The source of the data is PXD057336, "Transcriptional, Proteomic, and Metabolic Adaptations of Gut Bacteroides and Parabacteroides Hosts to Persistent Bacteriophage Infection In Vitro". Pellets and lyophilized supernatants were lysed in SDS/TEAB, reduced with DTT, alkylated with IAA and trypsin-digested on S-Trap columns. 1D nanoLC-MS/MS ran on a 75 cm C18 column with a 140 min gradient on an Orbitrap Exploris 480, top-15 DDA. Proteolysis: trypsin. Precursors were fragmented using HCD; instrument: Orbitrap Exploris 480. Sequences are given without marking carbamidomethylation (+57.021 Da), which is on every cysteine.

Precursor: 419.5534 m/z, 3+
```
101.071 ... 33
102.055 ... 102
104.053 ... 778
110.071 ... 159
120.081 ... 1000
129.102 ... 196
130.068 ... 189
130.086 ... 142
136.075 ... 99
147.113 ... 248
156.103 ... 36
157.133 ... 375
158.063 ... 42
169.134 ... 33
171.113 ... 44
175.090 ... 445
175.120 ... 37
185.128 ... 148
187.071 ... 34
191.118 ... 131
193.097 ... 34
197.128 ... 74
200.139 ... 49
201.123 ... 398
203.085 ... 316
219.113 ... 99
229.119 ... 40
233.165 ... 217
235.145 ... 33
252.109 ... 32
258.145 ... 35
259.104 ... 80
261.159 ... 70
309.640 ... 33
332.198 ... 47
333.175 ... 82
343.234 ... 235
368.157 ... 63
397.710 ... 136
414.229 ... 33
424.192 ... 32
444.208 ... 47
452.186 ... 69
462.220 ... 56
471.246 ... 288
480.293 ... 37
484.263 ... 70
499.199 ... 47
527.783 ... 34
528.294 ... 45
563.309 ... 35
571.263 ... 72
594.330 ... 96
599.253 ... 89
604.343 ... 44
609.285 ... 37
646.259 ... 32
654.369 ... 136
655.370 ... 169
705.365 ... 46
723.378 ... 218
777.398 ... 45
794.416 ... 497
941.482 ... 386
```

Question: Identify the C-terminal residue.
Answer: K = lysine.

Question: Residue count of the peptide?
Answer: Residues: 11.

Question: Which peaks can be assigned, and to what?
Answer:
- 147.113: y1
- 343.234: y3
- 480.293: y4
- 594.330: y5
- 723.378: y6
- 794.416: y7
- 397.710: y7^2
- 941.482: y8
- 471.246: y8^2
- 527.783: y9^2
- 563.309: y10^2
- 203.085: b2
- 129.102: y1-H2O
- 130.086: y1-NH3
- 705.365: y6-H2O
- 175.090: a2
- 157.133: int(AI-CO)
- 169.134: int(PV-CO)
- 185.128: int(AI)
- 191.118: int(FA-CO)
- 197.128: int(PV)
- 219.113: int(FA)
- 233.165: int(IF-CO)
- 252.109: int(NH)
- 261.159: int(IF)
- 332.198: int(AIF)
- 452.186: int(AENH)
- 102.055: imm(E)
- 104.053: imm(M)
- 110.071: imm(H)
- 120.081: imm(F)

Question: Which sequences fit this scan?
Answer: MAIFAENHPVK (0.99)
Likely co-fragmented peptide: TEHMFFEGEK (3+, m/z 418.85): y3 333.175, b3 368.157, y4 462.220, b4 499.199, y5 609.285